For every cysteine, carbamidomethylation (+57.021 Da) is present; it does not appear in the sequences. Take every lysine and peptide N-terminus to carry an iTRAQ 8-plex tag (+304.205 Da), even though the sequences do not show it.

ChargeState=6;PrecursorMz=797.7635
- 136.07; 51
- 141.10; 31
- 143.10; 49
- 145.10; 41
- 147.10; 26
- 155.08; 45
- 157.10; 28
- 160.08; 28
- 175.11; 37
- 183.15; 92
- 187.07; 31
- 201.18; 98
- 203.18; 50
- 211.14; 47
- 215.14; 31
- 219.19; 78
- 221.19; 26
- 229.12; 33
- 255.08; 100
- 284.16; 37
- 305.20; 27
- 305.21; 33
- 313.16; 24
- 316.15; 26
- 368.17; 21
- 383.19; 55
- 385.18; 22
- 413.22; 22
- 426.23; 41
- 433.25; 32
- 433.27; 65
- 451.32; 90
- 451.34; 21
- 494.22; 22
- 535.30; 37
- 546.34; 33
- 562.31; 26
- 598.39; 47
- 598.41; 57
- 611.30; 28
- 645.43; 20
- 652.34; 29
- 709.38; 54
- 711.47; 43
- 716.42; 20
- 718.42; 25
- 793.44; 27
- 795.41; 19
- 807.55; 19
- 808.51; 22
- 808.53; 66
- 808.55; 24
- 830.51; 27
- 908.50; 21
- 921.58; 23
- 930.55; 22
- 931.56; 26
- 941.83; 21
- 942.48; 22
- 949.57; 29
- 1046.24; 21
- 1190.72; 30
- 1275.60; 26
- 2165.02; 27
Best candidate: TEFDSFEDVRDLYEGGIKLPTNILSDLSPIPLFK
Reliability: low
Could also be: nothing close
Peak annotations: cleaved tag at 305.21; y1 at 451.32; b2 at 535.30; y2 at 598.39; y3 at 711.47; y4 at 808.53; y14++ at 931.56; b19+++ at 941.83; b16 at 2165.02

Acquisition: Sample origin: Arachis hypogaea. Experimental condition: run type: fraction series; material: shell; extract: high-pH reversed-phase peptide fraction; itraq channels: mixed treatment conditions. Digestion enzyme: trypsin. Source instrument: TripleTOF 5600.